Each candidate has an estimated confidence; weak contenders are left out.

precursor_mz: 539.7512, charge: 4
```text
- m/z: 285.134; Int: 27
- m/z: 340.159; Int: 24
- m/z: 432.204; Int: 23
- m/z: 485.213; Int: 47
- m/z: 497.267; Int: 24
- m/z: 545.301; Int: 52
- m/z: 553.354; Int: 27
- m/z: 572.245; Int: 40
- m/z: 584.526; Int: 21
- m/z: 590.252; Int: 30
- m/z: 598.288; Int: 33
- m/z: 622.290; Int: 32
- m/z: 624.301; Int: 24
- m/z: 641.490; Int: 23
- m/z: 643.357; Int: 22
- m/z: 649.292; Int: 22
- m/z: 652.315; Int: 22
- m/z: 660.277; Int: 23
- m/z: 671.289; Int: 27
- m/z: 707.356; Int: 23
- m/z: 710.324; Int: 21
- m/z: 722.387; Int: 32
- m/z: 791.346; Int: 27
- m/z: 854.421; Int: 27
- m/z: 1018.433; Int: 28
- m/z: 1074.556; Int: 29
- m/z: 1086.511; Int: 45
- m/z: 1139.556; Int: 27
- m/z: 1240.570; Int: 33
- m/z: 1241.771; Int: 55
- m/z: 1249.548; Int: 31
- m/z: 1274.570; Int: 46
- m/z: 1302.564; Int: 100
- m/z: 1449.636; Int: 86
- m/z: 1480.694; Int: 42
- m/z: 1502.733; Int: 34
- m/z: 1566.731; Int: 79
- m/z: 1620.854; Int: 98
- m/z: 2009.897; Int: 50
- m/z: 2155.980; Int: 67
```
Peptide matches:
- HTTYSSGFHFHFYIM[Oxidation]HK: fairly high, 90%
Modifications: oxidation on M15 | Molecular formula: C102H134N26O25S | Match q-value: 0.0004 | Observed mass: 2154.976 Da
Peak annotations:
- 340.159: b3
- 432.204: internal-FHF
- 485.213: b4-H2O
- 572.245: b5-H2O
- 590.252: b5
- 643.357: y5-CH4SO
- 707.356: y5
- 854.421: y6
- 1018.433: b9
- 1074.556: y8-CH4SO
- 1274.570: a11
- 1302.564: b11
- 1449.636: b12
- 1502.733: y12-CH4SO
- 1566.731: y12
- 2009.897: b16
- 2155.980: p

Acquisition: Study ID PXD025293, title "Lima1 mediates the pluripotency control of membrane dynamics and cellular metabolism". The material is from Mus musculus. Sample details: treatment: proximity-dependent biotinylation of Lima1 interactors; extract: anti-biotin antibody enrichment of biotinylated peptides. Enzyme used for proteolysis: trypsin. Measured on timsTOF Pro. These are deconvoluted peaks, so an ion of higher charge, the precursor included, can appear at its 1+ m/z.